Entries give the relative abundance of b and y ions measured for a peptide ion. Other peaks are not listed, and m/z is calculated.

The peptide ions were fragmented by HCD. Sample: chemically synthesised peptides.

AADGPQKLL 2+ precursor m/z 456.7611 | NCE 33
<pre>
> 132.102   58% <y1>
> 143.081   100% <b2>
> 245.186   15% <y2>
> 258.108   22% <b3>
> 299.700   35% <y5²⁺>
> 315.130   10% <b4>
> 328.211   12% <y6²⁺>
> 373.281   46% <y3>
> 385.724   2% <y7²⁺>
> 391.214   2% <b8²⁺>
> 412.183   3% <b5>
> 501.340   8% <y4>
> 540.241   21% <b6>
> 598.392   31% <y5>
> 655.414   36% <y6>
> 668.336   27% <b7>
> 770.441   40% <y7>
> 781.420   28% <b8>
> 841.478   9% <y8>
</pre>

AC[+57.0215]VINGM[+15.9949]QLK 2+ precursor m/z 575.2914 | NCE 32
<pre>
> 147.113   10% <y1>
> 232.075   100% <b2>
> 260.197   2% <y2>
> 331.143   36% <b3>
> 388.255   4% <y3>
> 535.291   4% <y4>
> 539.773   1% <y9²⁺>
> 592.312   20% <y5>
> 706.355   50% <y6>
> 819.439   63% <y7>
> 918.508   47% <y8>
</pre>

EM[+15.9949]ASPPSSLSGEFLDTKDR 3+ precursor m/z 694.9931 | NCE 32
<pre>
> 175.119   7% <y1>
> 277.085   6% <b2>
> 447.738   2% <y7²⁺>
> 519.289   6% <y4>
> 584.286   3% <y10²⁺>
> 634.315   7% <y5>
> 640.828   2% <y11²⁺>
> 747.400   6% <y6>
> 776.386   16% <y14²⁺>
> 824.912   100% <y15²⁺>
> 868.429   3% <y16²⁺>
> 894.468   8% <y7>
> 1080.532   6% <y9>
> 1167.564   11% <y10>
> 1280.648   2% <y11>
> 1367.680   3% <y12>
> 1551.765   7% <y14>
</pre>